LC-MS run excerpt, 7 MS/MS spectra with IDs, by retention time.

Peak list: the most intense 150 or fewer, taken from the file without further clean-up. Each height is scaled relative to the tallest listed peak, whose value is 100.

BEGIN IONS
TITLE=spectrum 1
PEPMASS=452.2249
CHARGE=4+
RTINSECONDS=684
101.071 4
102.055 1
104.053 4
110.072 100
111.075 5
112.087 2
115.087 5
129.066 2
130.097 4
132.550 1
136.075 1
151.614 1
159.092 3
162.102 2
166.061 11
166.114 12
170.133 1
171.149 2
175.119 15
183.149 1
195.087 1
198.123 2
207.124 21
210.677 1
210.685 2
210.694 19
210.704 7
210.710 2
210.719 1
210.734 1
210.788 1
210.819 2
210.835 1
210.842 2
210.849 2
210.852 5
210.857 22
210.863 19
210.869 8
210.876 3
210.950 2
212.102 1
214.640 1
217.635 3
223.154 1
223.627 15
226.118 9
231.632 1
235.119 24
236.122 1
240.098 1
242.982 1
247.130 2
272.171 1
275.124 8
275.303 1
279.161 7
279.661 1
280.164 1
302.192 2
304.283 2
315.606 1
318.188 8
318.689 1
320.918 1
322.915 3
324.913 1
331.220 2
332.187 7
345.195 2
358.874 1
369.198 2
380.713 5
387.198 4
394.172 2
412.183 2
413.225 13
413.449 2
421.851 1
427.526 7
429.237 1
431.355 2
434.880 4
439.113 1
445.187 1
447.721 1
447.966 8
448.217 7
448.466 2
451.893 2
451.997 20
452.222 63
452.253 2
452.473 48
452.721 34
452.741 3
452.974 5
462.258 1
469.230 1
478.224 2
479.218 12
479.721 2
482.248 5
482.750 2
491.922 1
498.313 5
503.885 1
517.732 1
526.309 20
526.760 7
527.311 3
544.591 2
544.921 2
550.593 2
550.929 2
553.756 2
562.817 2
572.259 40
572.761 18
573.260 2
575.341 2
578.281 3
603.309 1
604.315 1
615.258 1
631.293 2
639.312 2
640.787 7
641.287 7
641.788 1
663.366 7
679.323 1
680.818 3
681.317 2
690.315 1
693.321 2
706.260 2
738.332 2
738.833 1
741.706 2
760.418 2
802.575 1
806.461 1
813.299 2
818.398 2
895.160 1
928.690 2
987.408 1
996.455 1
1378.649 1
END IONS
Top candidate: RQQLHWNMHEDRR
How sure: almost certain
Molecular formula: C75H116N30O21S
Monoisotopic mass: 1804.8652 Da
Precursor mass error: +2.9 ppm
Taxon: Homo sapiens
Matched peaks: y1 (175.119), y2 (331.220), y2 2+ (166.114), y3 2+ (223.627), y7 2+ (479.218), y8 2+ (572.259), y9 2+ (640.787), y9 3+ (427.526), y12 3+ (550.593), b3 (413.225), b4 (526.309), b5 (663.366), b5 2+ (332.187), b7 2+ (482.248), b10 2+ (680.818), b11 2+ (738.332), b12 3+ (544.591), a4 (498.313), prec-H2O 4+ (447.721), prec-NH3 4+ (447.966), prec 4+ (452.222), immonium Q (101.071), immonium E (102.055), immonium M (104.053), immonium H (110.072), immonium R-NH3 (112.087), immonium W (159.092), immonium H 13C (111.075), prec-NH3 4+ 13C (448.217), prec-NH3 4+ 13C2 (448.466), prec 4+ 13C (452.473), prec 4+ 13C2 (452.721), prec 4+ 13C3 (452.974), y7 2+ 13C (479.721), b7 2+ 13C (482.750), b4 13C (527.311), b12 3+ 13C (544.921), y12 3+ 13C (550.929), y8 2+ 13C (572.761), y8 2+ 13C2 (573.260), y9 2+ 13C (641.287), y9 2+ 13C2 (641.788), b10 2+ 13C (681.317), b11 2+ 13C (738.833)

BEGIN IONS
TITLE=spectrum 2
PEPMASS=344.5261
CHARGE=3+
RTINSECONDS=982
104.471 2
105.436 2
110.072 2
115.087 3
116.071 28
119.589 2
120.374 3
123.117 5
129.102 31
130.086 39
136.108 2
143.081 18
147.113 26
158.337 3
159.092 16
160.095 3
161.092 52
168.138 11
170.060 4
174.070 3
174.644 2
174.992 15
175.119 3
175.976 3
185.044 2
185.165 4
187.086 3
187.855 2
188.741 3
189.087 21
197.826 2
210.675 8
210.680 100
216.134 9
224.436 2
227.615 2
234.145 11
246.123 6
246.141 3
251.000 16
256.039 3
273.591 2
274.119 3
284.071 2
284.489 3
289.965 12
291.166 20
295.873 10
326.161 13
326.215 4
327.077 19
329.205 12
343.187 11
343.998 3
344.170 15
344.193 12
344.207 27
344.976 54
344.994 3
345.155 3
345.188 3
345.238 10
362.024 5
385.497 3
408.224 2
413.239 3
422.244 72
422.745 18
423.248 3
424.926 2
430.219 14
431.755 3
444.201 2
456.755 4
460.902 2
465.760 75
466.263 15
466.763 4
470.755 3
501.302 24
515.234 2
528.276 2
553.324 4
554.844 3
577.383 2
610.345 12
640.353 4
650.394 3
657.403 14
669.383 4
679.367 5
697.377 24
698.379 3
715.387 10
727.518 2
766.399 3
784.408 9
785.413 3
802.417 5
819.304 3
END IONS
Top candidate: TSWRPLGSK
How sure: almost certain
Molecular formula: C46H74N14O13
Monoisotopic mass: 1030.5560 Da
Precursor mass error: +0.5 ppm
Taxon: Homo sapiens
Matched peaks: y1 (147.113), y2 (234.145), y3 (291.166), y5 (501.302), y6 (657.403), y6 2+ (329.205), y7 2+ (422.244), y8 2+ (465.760), b2 (189.087), y1-H2O (129.102), y1-NH3 (130.086), y2-H2O (216.134), y7-H2O 2+ (413.239), y8-H2O 2+ (456.755), a2 (161.092), int SW-CO (246.123), int SW (274.119), int WR (343.187), int SWR (430.219), int WRPL (553.324), immonium W (159.092), immonium W 13C (160.095), y7 2+ 13C (422.745), y7 2+ 13C2 (423.248), y8 2+ 13C (466.263), y8 2+ 13C2 (466.763)

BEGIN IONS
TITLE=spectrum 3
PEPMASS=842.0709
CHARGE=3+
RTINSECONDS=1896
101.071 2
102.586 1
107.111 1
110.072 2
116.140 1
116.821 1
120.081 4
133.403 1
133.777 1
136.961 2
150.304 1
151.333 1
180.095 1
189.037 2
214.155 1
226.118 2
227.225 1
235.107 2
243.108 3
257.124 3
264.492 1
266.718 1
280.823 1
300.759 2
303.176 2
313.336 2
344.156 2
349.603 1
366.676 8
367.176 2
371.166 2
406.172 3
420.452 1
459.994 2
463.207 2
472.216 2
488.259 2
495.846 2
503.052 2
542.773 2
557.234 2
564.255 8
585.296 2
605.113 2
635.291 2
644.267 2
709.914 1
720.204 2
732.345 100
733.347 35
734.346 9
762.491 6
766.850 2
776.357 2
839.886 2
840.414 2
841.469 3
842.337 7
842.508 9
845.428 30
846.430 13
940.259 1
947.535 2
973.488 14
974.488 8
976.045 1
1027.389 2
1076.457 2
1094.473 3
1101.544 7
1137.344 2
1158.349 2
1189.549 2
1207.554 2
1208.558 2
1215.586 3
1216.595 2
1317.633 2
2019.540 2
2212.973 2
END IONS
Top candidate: FSNGPASSTSSALTNQQLPATC[Carbamidomethyl]GAR at M+1
How sure: highly likely
Molecular formula: C103H167N33O39S
Monoisotopic mass: 2522.1820 Da
Taxon: Homo sapiens
Matched peaks: y3 (303.176), y4 (463.207), y5 (564.255), y6 (635.291), y7 (732.345), y7 2+ (366.676), y8 (845.428), y9 (973.488), y10 (1101.544), y11 (1215.586), b2 (235.107), b4 (406.172), b12 (1094.473), b13 (1207.554), b6-NH3 (557.234), b7-NH3 (644.267), b12-H2O (1076.457), b13-H2O (1189.549), int GPA (226.118), int NQ (243.108), int QQ (257.124), int TNQ (344.156), int NQQ (371.166), int TNQQ (472.216), immonium Q (101.071), immonium F (120.081), y7 2+ 13C (367.176), y7 13C (733.347), y7 13C2 (734.346), y8 13C (846.430), y9 13C (974.488), b13 13C (1208.558), y11 13C (1216.595)

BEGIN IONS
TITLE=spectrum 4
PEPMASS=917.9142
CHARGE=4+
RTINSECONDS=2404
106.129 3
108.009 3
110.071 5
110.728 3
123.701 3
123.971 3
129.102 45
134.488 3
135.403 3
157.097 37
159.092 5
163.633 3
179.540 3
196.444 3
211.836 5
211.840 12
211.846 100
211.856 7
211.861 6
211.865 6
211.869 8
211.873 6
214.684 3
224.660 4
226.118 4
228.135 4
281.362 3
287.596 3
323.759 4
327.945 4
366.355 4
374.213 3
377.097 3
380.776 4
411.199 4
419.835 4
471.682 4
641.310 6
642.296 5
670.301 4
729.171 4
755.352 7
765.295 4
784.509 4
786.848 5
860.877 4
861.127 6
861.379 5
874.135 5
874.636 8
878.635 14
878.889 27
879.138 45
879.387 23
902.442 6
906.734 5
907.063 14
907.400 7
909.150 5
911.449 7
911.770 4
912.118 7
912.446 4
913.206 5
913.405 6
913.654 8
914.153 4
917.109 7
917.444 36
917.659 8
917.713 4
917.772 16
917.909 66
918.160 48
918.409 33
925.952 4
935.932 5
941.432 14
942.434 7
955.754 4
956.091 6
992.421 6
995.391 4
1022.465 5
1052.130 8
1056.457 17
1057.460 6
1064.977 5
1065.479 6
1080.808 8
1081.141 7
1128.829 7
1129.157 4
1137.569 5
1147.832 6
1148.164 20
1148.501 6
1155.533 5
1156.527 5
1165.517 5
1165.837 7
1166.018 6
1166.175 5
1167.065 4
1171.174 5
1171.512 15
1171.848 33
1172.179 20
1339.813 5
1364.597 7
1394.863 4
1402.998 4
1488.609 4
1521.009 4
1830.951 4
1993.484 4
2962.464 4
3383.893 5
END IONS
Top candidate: GVAGGSSTWFHNHSNSGGGWLSNSGAVDWNHNGTGR at M+1
How sure: highly likely
Molecular formula: C156H219N53O52
Monoisotopic mass: 3666.6122 Da
Taxon: Homo sapiens
Matched peaks: y6 (641.310), y7 (755.352), y8 (941.432), y9 (1056.457), y10 (1155.533), y12 2+ (642.296), y17 2+ (935.932), y21 2+ (1064.977), y23 2+ (1165.517), y26 3+ (906.734), y27 3+ (955.754), y33 4+ (860.877), y34 3+ (1171.174), y34 4+ (878.635), b2 (157.097), b3 (228.135), b20 2+ (992.421), b6-H2O (411.199), a2 (129.102), prec-NH3 4+ (913.405), prec 4+ (917.659), immonium H (110.071), immonium W (159.092), y33 4+ 13C (861.127), y33 4+ 13C2 (861.379), y34 4+ 13C (878.889), y34 4+ 13C2 (879.138), y34 4+ 13C3 (879.387), y26 3+ 13C (907.063), y26 3+ 13C2 (907.400), prec-NH3 4+ 13C (913.654), prec 4+ 13C (917.909), prec 4+ 13C2 (918.160), prec 4+ 13C3 (918.409), y8 13C (942.434), y27 3+ 13C (956.091), y9 13C (1057.460), y21 2+ 13C (1065.479), y10 13C (1156.527), y23 2+ 13C (1166.018), y34 3+ 13C (1171.512), y34 3+ 13C2 (1171.848), y34 3+ 13C3 (1172.179)

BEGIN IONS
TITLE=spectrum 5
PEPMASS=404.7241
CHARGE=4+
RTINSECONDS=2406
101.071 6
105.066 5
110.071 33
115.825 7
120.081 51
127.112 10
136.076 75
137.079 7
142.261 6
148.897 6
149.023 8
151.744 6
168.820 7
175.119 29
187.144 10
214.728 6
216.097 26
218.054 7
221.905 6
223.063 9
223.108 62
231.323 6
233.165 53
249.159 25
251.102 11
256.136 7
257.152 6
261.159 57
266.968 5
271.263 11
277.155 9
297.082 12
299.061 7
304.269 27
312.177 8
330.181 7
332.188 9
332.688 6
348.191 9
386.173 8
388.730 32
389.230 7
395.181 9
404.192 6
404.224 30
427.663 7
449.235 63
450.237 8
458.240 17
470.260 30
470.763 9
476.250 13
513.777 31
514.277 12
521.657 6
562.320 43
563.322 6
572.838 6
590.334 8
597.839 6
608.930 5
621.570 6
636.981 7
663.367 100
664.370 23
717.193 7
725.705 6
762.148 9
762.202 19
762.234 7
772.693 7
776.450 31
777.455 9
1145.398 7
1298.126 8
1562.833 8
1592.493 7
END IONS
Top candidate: LFSQLSYLTIHHR at M+1
How sure: highly likely
Molecular formula: C75H115N21O19
Monoisotopic mass: 1613.8678 Da
Taxon: Homo sapiens
Matched peaks: y1 (175.119), y2 (312.177), y3 (449.235), y4 (562.320), y5 (663.367), y5 2+ (332.188), y6 (776.450), y6 2+ (388.730), y7 2+ (470.260), y8 2+ (513.777), b2 (261.159), b3 (348.191), b4 (476.250), b3-H2O (330.181), b4-H2O (458.240), a2 (233.165), int SQ (216.097), int SY-CO (223.108), int YL-CO (249.159), int SY (251.102), int YL (277.155), immonium Q (101.071), immonium H (110.071), immonium F (120.081), immonium Y (136.076), immonium Y 13C (137.079), y5 2+ 13C (332.688), y6 2+ 13C (389.230), y3 13C (450.237), y7 2+ 13C (470.763), y8 2+ 13C (514.277), y4 13C (563.322), y5 13C (664.370), y6 13C (777.455)

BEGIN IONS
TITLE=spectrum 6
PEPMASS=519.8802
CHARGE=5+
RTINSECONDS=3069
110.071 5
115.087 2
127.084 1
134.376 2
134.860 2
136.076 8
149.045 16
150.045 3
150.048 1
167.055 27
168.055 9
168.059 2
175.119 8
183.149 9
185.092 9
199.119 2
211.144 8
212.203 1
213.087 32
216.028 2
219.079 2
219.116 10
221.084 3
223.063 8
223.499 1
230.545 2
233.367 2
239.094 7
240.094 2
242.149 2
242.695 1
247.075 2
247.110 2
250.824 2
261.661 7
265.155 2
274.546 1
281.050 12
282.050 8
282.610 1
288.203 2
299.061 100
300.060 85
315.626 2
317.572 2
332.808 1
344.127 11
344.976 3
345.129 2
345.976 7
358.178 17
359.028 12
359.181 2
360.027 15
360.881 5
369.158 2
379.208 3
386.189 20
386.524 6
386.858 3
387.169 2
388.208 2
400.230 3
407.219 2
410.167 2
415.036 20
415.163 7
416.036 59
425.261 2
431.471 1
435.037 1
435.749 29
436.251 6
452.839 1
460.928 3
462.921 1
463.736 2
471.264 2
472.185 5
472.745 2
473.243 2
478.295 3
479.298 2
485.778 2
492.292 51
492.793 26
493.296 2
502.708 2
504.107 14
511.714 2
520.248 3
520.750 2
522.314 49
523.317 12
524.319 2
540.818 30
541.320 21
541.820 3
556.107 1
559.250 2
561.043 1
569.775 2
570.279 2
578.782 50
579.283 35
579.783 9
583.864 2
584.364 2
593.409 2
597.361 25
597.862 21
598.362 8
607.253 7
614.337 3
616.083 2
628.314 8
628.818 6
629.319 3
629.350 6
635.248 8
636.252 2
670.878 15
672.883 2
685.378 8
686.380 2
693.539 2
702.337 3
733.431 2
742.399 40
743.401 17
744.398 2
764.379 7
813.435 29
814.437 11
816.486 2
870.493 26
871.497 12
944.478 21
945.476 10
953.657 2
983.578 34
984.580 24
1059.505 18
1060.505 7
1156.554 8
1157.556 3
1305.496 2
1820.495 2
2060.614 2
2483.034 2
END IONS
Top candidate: LHHLQLGALPLM[Oxidation]VPDMAGYPHIR
How sure: almost certain
Molecular formula: C118H187N33O29S2
Monoisotopic mass: 2594.3614 Da
Precursor mass error: +1.2 ppm
Taxon: Homo sapiens
Matched peaks: y1 (175.119), y2 (288.203), y3 (425.261), y4 (522.314), y4 2+ (261.661), y5 (685.378), y6 (742.399), y7 (813.435), y7 2+ (407.219), y8 (944.478), y8 2+ (472.745), y9 (1059.505), y10 (1156.554), y10 2+ (578.782), y10 3+ (386.189), y11 2+ (628.314), b3 (388.208), b5 (629.350), b7 2+ (400.230), b8 (870.493), b8 2+ (435.749), b9 (983.578), b9 2+ (492.292), b10 2+ (540.818), b10 3+ (360.881), b11 2+ (597.361), b12 2+ (670.878), y10-H2O 2+ (569.775), int LP-CO (183.149), int PD-CO (185.092), int LP (211.144), int PD (213.087), int DM-CO (219.079), int M[Oxidation]V-CO (219.116), int LQ (242.149), int DM (247.075), int M[Oxidation]V (247.110), int PDM (344.127), int PLM[Oxidation] (358.178), int HLQ (379.208), int PDMA (415.163), int LPLM[Oxidation] (471.264), int PDMAG (472.185), int PDMAGY (635.248), immonium H (110.071), immonium Y (136.076), int PDM 13C (345.129), int PLM[Oxidation] 13C (359.181), y10 3+ 13C (386.524), y10 3+ 13C2 (386.858), b8 2+ 13C (436.251), y8 2+ 13C (473.243), b9 2+ 13C (492.793), b9 2+ 13C2 (493.296), y4 13C (523.317), y4 13C2 (524.319), b10 2+ 13C (541.320), b10 2+ 13C2 (541.820), y10-H2O 2+ 13C (570.279), y10 2+ 13C (579.283), y10 2+ 13C2 (579.783), b11 2+ 13C (597.862), b11 2+ 13C2 (598.362), y11 2+ 13C (628.818), y11 2+ 13C2 (629.319), int PDMAGY 13C (636.252), y5 13C (686.380), y6 13C (743.401), y6 13C2 (744.398), y7 13C (814.437), b8 13C (871.497), y8 13C (945.476), b9 13C (984.580), y9 13C (1060.505), y10 13C (1157.556)

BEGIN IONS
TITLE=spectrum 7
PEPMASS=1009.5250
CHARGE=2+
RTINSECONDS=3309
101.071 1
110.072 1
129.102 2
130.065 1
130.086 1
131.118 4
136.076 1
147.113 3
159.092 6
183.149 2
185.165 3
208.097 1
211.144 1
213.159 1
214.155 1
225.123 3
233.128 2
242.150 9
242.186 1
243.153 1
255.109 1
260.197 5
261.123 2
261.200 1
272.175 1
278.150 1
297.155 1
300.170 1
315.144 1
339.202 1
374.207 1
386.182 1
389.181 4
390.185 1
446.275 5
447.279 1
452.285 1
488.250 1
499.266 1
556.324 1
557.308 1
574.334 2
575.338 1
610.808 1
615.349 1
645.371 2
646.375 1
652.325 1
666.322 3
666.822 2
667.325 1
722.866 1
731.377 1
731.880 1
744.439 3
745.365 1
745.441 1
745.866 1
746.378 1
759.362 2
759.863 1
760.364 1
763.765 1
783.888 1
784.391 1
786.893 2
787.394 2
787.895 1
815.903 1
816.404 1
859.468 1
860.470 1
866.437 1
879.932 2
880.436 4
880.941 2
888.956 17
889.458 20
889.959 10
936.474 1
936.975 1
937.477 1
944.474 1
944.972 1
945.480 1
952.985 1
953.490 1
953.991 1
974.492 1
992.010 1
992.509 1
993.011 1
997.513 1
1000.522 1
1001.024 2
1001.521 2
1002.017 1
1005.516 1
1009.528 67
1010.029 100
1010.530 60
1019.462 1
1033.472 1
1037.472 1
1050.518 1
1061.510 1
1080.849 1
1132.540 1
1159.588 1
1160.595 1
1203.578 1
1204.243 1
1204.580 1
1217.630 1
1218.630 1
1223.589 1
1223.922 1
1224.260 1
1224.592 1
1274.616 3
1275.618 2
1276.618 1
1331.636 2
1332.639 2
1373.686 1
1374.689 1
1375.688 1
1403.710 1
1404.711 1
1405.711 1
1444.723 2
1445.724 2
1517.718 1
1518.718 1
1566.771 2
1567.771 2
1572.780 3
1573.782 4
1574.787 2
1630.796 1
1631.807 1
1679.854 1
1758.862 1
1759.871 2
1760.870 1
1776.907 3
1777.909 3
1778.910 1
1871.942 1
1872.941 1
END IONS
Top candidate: LQPIYWSRDDVAQWLK
How sure: almost certain
Molecular formula: C95H140N24O25
Monoisotopic mass: 2017.0421 Da
Precursor mass error: -3.3 ppm
Taxon: Homo sapiens
Matched peaks: y1 (147.113), y2 (260.197), y3 (446.275), y4 (574.334), y5 (645.371), y6 (744.439), y7 (859.468), y8 (974.492), y10 (1217.630), y11 (1403.710), y12 (1566.771), y12 2+ (783.888), y13 (1679.854), y14 (1776.907), y14 2+ (888.956), y15 2+ (952.985), b2 (242.150), b3 (339.202), b4 (452.285), b5 (615.349), b9 (1159.588), b10 (1274.616), b11 (1373.686), b12 (1444.723), b12 2+ (722.866), b13 (1572.780), b13 2+ (786.893), b14 (1758.862), b14 2+ (879.932), b15 (1871.942), b15 2+ (936.474), y1-H2O (129.102), y1-NH3 (130.086), y2-H2O (242.186), y4-H2O (556.324), y4-NH3 (557.308), y14-NH3 (1759.871), y14-NH3 2+ (880.436), y15-NH3 2+ (944.474), b2-NH3 (225.123), a2 (214.155), prec-H2O 2+ (1000.522), prec-NH3 2+ (1001.024), prec 2+ (1009.528), int PI-CO (183.149), int PI (211.144), int WL-CO (272.175), int WL (300.170), int QW (315.144), int PIY (374.207), int AQW (386.182), int AQWL (499.266), immonium Q (101.071), immonium Y (136.076), immonium W (159.092), b2 13C (243.153), y2 13C (261.200), y3 13C (447.279), y4 13C (575.338), y5 13C (646.375), y6 13C (745.441), y12 2+ 13C (784.391), b13 2+ 13C (787.394), b13 2+ 13C2 (787.895), y7 13C (860.470), y14-NH3 2+ 13C (880.941), y14 2+ 13C (889.458), y14 2+ 13C2 (889.959), b15 2+ 13C (936.975), b15 2+ 13C2 (937.477), y15-NH3 2+ 13C (944.972), y15-NH3 2+ 13C2 (945.480), y15 2+ 13C (953.490), y15 2+ 13C2 (953.991), prec-NH3 2+ 13C (1001.521), prec-NH3 2+ 13C2 (1002.017), prec 2+ 13C (1010.029), prec 2+ 13C2 (1010.530), b9 13C (1160.595), y10 13C (1218.630), b10 13C (1275.618), b10 13C2 (1276.618), b11 13C (1374.689), b11 13C2 (1375.688), y11 13C (1404.711), y11 13C2 (1405.711), b12 13C (1445.724), y12 13C (1567.771), b13 13C (1573.782), b13 13C2 (1574.787), y14-NH3 13C (1760.870), y14 13C (1777.909), y14 13C2 (1778.910), b15 13C (1872.941)

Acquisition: Origin (species): Homo sapiens. U2OS cells expressing lysine-deficient SUMO (K0-SUMO); SUMO-conjugated proteins purified, digested with Lys-C, SUMO-modified peptides enriched, measured unfractionated and in fractions F0-F6 on a Q Exactive HF. Experimental condition: strain: U2OS; material: cells; extract: SUMO-modified peptides enriched; method: Q Exactive HF, fractionated; fraction: fraction 6. Fragmentation type: HCD.